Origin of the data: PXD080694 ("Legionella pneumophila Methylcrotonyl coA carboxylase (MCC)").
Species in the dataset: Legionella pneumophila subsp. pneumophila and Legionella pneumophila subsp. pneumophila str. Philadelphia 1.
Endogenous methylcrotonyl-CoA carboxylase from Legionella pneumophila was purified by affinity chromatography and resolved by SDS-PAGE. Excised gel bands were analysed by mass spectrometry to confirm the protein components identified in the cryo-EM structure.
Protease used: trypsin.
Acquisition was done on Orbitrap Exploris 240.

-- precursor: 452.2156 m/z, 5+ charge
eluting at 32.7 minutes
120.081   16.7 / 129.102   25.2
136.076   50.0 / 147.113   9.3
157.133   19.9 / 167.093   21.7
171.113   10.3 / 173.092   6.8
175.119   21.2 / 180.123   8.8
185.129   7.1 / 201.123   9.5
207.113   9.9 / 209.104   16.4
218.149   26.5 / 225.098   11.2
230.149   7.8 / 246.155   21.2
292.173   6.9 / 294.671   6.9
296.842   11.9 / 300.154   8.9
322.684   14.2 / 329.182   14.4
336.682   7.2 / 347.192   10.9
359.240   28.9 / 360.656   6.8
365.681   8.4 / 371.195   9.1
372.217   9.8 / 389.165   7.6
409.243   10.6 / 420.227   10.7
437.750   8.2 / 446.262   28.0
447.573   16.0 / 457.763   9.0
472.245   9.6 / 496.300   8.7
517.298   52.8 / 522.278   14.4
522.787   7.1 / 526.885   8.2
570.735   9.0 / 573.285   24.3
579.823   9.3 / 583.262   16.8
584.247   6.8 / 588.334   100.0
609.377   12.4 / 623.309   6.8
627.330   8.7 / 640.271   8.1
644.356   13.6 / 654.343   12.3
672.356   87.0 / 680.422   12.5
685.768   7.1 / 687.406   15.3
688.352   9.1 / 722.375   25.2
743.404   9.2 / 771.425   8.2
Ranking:
1. HSGVSD(cam)HYAENDAHALHLAR | doubtful
2. HSGVSDH(cam)YAENDAHALHLAR | doubtful
3. HSGVSDHYAE(cam)NDAHALHLAR | doubtful
4. H(cam)SGVSDHYAENDAHALHLAR | doubtful
Same sequence; the site is what is uncertain.
Precursor neutral mass: 2256.042 Da
Fragment annotation (best match):
120.081   16.7 <none> / 129.102   25.2 <none>
136.076   50.0 <imm Y> / 147.113   9.3 <none>
157.133   19.9 <none> / 167.093   21.7 <none>
171.113   10.3 <none> / 173.092   6.8 <none>
175.119   21.2 <y1> / 180.123   8.8 <y3(2+)>
185.129   7.1 <none> / 201.123   9.5 <none>
207.113   9.9 <none> / 209.104   16.4 <none>
218.149   26.5 <none> / 225.098   11.2 <b2>
230.149   7.8 <none> / 246.155   21.2 <y2>
292.173   6.9 <none> / 294.671   6.9 <none>
296.842   11.9 <y8(3+)> / 300.154   8.9 <none>
322.684   14.2 <none> / 329.182   14.4 <none>
336.682   7.2 <none> / 347.192   10.9 <none>
359.240   28.9 <y3> / 360.656   6.8 <none>
365.681   8.4 <none> / 371.195   9.1 <none>
372.217   9.8 <none> / 389.165   7.6 <b7(2+)>
409.243   10.6 <y7(2+)> / 420.227   10.7 <none>
437.750   8.2 <none> / 446.262   28.0 <none>
447.573   16.0 <none> / 457.763   9.0 <none>
472.245   9.6 <none> / 496.300   8.7 <y4>
517.298   52.8 <none> / 522.278   14.4 <none>
522.787   7.1 <none> / 526.885   8.2 <none>
570.735   9.0 <b10(2+)> / 573.285   24.3 <none>
579.823   9.3 <none> / 583.262   16.8 <none>
584.247   6.8 <none> / 588.334   100.0 <none>
609.377   12.4 <y5> / 623.309   6.8 <none>
627.330   8.7 <none> / 640.271   8.1 <b6>
644.356   13.6 <none> / 654.343   12.3 <none>
672.356   87.0 <none> / 680.422   12.5 <y6>
685.768   7.1 <none> / 687.406   15.3 <none>
688.352   9.1 <none> / 722.375   25.2 <none>
743.404   9.2 <none> / 771.425   8.2 <none>